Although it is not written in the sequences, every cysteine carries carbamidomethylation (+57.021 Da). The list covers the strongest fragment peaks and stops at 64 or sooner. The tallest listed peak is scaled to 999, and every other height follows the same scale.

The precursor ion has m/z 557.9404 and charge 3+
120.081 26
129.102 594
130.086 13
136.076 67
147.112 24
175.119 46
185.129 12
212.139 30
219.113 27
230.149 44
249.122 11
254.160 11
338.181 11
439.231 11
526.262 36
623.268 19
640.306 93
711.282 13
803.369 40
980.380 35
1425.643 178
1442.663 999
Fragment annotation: imm. Y at 136.08, y1 at 175.12, b2-H2O at 212.14, b2 at 230.15, int. PR at 254.16, y2 at 338.18, y3 at 439.23, y4 at 526.26, y5 at 640.31, y6 at 803.37, y11-NH3 at 1425.64, y11 at 1442.66
ID: TKPREEQYNSTYR - almost certain
Precursor mass error: -1.1 ppm
Share of listed intensity explained: 67%
Observed mass: 1670.799 Da
Stretches of unproven order: T1-K2, P3-Q7

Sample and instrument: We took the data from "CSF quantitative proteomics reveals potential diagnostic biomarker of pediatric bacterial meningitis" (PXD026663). The sample derives from Homo sapiens. Sample conditions: material: cerebrospinal fluid. Cleaved with trypsin. The spectra were recorded on Q Exactive. Processing: isotope clusters collapsed and converted to charge 1; other peaks left as measured.